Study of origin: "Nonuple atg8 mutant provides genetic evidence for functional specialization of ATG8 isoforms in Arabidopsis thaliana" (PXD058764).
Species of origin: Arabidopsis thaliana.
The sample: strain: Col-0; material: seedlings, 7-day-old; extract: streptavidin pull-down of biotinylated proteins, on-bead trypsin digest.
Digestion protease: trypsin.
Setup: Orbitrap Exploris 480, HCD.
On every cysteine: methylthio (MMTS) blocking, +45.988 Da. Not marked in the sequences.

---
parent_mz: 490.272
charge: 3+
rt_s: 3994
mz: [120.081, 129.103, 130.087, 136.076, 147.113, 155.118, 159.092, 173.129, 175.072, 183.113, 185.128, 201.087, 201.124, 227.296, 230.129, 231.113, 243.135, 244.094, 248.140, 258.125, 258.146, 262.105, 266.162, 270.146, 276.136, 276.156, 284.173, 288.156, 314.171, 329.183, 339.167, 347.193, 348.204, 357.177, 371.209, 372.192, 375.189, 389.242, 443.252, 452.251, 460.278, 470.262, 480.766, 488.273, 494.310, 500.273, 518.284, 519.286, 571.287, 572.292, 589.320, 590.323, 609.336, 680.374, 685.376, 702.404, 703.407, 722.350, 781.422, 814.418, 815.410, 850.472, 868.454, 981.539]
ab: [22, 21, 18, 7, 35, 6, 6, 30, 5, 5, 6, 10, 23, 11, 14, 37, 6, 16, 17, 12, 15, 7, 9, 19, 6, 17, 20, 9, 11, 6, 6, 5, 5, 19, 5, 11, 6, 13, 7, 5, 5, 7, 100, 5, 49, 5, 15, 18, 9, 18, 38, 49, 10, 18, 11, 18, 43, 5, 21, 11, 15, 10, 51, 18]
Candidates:
  LSSSLLSTADPLHK (99%)
Modified residues: none
Chemical formula: C64H109N17O22
Calculated mass: 1467.7933 Da
Share of listed intensity explained: 41%
Bonds covered: 11 of 13
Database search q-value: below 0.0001
Neutral mass: 1467.794 Da
Order not shown by the fragments: L1-S2, P11-L12
Fragment assignments: 147.113 y1 | 284.173 y2 | 494.310 y4 | 609.336 y5 | 680.374 y6 | 781.422 y7 | 868.454 y8 | 981.539 y9 | 201.124 b2 | 288.156 b3 | 375.189 b4 | 488.273 b5 | 129.103 y1-H2O | 130.087 y1-NH3 | 266.162 y2-H2O | 183.113 b2-H2O | 270.146 b3-H2O | 357.177 b4-H2O | 470.262 b5-H2O | 173.129 a2 | 347.193 a4 | 460.278 a5 | 244.094 int SSS-H2O | 262.105 int SSS | 348.204 int PLH